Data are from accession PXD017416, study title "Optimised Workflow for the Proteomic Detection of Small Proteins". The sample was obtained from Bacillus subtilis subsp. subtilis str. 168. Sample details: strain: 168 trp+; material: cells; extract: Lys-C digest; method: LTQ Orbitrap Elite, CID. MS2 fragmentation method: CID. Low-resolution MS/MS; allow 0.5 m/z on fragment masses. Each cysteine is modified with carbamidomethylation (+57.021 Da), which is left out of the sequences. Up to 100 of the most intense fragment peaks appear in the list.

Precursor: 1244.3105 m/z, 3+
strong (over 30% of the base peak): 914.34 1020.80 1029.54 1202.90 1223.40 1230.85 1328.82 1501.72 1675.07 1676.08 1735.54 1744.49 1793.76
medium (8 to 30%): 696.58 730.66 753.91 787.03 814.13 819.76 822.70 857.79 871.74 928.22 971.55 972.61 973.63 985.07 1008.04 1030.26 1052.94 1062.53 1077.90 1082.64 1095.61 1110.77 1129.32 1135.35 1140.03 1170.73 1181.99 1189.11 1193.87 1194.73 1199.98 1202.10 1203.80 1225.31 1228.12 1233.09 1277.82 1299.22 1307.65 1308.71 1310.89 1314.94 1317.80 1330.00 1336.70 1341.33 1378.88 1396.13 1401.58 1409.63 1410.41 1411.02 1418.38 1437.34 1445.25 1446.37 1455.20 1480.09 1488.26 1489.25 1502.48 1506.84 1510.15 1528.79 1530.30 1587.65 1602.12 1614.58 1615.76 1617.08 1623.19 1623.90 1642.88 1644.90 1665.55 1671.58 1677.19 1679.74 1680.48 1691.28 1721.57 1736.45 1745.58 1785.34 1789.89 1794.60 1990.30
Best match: (carb)-AMVRIGNNVGRQTMAVISDMSQPLGFAIGNALEVK (unlikely, 35%) or something else (likely, 65%)
Peak labels: 914.34: y9 | 928.22: b17(2+) | 971.55: b18(2+) | 1202.10: b22(2+) | 1328.82: y13 | 1330.00: y13+i | 1409.63: b26(2+) | 1501.72: b28(2+) | 1642.88: b15 | 1675.07: y16 | 1676.08: y16+i | 1789.89: y17